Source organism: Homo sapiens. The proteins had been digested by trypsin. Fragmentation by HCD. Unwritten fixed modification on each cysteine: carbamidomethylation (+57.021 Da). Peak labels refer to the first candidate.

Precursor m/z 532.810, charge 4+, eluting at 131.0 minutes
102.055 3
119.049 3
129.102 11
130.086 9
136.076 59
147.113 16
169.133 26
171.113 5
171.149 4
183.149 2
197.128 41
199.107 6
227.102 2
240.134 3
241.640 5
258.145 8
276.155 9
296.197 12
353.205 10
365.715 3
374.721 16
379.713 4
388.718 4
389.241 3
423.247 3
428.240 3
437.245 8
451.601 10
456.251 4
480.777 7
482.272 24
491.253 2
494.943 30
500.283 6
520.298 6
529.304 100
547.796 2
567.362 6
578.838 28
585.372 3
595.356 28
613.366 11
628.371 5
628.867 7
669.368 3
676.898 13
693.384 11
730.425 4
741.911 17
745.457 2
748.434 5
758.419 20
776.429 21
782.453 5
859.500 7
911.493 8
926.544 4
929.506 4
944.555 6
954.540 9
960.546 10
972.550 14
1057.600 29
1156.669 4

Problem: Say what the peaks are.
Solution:
147.11  y1 +K
276.16  y2 +E
389.24  y3 +I
745.46  y6 +SRI
859.50  y7 +N
960.55  y8 +T
480.78  y8^2
1057.60  y9 +P
529.30  y9^2
353.21  y9^3
1156.67  y10 +V
578.84  y10^2
628.37  y11^2 +V
676.90  y12^2 +P
451.60  y12^3
500.28  b4
613.37  b5 +L
776.43  b6 +Y
388.72  b6^2
437.25  b7^2 +P
972.55  b8 +V
129.10  y1-H2O
130.09  y1-NH3
258.15  y2-H2O
520.30  y9-H2O^2
482.27  b4-H2O
241.64  b4-H2O^2
595.36  b5-H2O
379.71  b6-H2O^2
428.24  b7-H2O^2
954.54  b8-H2O
102.06  a1
585.37  a5
748.43  a6
944.56  a8
169.13  internal-PV-CO
171.11  internal-PT-CO
197.13  internal-PV
199.11  internal-PT
296.20  internal-PVV
669.37  internal-PTNSRI
136.08  Imm-Y
628.87  y11^2+i

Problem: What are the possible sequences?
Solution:
- ETLRLYPVVPTNSRIIEK - 99%

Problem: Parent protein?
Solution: Sterol 26-hydroxylase, mitochondrial (CYP27A1, Q02318), residues 392 to 409.

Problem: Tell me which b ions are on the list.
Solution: b4, b5, b6, b7 and b8.

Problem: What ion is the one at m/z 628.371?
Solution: The signal at m/z 628.371 is annotated y11^2: the last 11 residues (VVPTNSRIIEK), charge 2+.